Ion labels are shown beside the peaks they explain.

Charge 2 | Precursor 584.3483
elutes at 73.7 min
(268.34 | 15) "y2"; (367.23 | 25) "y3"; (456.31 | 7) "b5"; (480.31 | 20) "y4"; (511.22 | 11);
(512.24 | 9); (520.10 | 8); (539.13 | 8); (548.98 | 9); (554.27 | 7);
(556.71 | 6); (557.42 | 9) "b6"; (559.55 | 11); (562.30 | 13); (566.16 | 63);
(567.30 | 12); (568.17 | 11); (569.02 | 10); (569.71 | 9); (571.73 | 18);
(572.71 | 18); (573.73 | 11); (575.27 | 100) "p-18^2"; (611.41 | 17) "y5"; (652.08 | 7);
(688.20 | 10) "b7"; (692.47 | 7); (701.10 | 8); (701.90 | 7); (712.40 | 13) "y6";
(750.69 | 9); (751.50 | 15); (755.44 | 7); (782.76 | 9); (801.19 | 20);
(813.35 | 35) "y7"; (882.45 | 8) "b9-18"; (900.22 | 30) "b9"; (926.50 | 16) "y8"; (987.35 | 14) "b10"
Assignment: GAILTTMLVSR[Label:13C(6)] [0.99]
PTMs: a heavy SILAC label on R11
Molecular formula: C44[13C]6H92N14O15S
Theoretical neutral mass: 1166.6789 Da
Precursor error: +2.7 ppm
Intensity explained: 50%
Bond coverage: 8 of 10
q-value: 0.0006
Source protein: Calcium/calmodulin-dependent protein kinase type II subunit gamma (Camk2g, Q923T9)
Species: Mus musculus
Residues whose order the peaks leave open: G1-I3

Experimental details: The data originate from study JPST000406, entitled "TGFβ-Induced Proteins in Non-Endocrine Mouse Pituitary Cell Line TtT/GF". The sample comes from Mus musculus. Recorded for this sample: strain: TtT/GF; material: cultured cells; silac mix: vehicle (light) and SB431542 TGFβ receptor I inhibitor (heavy); fraction: fraction 23. Proteolysis: trypsin. Analysis was carried out on LTQ Orbitrap. Low-resolution MS/MS; allow 0.5 m/z on fragment masses.